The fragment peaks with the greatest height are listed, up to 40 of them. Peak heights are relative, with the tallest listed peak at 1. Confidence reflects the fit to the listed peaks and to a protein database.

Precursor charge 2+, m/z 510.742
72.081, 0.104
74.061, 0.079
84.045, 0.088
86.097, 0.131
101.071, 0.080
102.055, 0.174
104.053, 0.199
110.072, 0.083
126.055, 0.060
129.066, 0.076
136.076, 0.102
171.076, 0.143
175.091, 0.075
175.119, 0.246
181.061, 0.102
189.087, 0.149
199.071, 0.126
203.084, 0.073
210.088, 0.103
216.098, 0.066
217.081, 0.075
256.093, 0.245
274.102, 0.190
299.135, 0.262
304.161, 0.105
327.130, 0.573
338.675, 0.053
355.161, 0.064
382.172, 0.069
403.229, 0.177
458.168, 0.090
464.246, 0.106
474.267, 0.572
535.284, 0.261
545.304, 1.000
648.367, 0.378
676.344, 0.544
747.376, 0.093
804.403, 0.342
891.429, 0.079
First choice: ESGAMAAVER (0.99)
Chemical formula: C40H69N13O16S; Explained intensity: 74%; Source protein: Phosphatidyl-N-methylethanolamine N-methyltransferase (Pden_4690, A1BB57); Precursor neutral mass: 1019.469 Da; Order taken from the database: none
Ion assignments:
y(1) +R: 175.119
y(2) +E: 304.161
y(3) +V: 403.229
y(4) +A: 474.267
y(5) +A: 545.304
y(6) +M: 676.344
y(6)^2+: 338.675
y(7) +A: 747.376
y(8) +G: 804.403
y(9) +S: 891.429
b(2) +ES: 217.081
b(3) +G: 274.102
b(2)-H2O: 199.071
b(3)-H2O: 256.093
b(4)-H2O: 327.130
b(5)-H2O: 458.168
a(1): 102.055
a(2): 189.087
int. GA-CO: 101.071
int. GA: 129.066
int. AM-CO: 175.091
int. AM: 203.084
int. SGA: 216.098
imm(V): 72.081
imm(E-H2O): 84.045
imm(M): 104.053

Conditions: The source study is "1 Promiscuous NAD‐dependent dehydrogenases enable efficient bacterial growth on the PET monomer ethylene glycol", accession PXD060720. This one is from Paracoccus denitrificans SD1. Conditions of this sample: material: cells. The peptides come from proteins digested with trypsin. Mass spectrometer: Orbitrap Exploris 480. Fragmentation method: HCD.